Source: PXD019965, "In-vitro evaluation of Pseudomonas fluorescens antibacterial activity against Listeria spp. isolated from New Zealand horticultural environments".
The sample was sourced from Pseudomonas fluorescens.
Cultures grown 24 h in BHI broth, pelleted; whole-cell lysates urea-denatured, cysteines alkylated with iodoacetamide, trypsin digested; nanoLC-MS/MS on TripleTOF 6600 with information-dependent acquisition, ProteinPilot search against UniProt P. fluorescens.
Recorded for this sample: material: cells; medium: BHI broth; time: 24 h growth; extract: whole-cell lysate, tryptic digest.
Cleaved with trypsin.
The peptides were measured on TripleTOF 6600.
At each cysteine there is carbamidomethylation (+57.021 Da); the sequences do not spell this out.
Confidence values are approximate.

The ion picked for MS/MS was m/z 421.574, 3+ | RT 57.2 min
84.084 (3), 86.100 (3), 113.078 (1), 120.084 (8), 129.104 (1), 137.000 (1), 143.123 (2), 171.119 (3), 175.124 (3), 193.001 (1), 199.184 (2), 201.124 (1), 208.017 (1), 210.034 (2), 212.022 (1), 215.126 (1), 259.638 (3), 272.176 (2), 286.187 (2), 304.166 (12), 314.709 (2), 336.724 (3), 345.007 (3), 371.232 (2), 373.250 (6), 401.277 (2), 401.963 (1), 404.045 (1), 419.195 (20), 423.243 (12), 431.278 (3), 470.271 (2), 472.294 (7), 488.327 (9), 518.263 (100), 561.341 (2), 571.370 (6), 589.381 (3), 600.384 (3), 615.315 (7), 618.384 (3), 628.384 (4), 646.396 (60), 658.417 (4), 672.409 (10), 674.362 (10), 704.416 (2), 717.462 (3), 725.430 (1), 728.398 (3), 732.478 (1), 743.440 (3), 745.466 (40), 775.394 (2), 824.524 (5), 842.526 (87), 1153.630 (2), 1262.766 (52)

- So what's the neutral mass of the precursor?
  1261.700 Da; that is (m/z − 1.00728) times 3.

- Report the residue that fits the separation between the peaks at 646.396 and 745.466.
  The gap equals 99.070 and corresponds to valine (V), which has a residue mass of 99.068.

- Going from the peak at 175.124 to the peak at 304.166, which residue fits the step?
  Measured gap 129.042 versus residue mass 129.043: a match to glutamate (E).

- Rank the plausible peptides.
  KVFITGVVDER
Confidence: 99%

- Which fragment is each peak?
  imm(L/I): 86.100
imm(F): 120.084
y1: 175.124
y4++: 259.638
b5-H2O++: 286.187
y2: 304.166
int(ITGV): 371.232
y3: 419.195
b4: 488.327
y4: 518.263
b5-H2O: 571.370
b5: 589.381
b6-H2O: 628.384
b6: 646.396
y6: 674.362
b7: 745.466
y7: 775.394

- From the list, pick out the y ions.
  y1, y2, y3, y4, y6 and y7.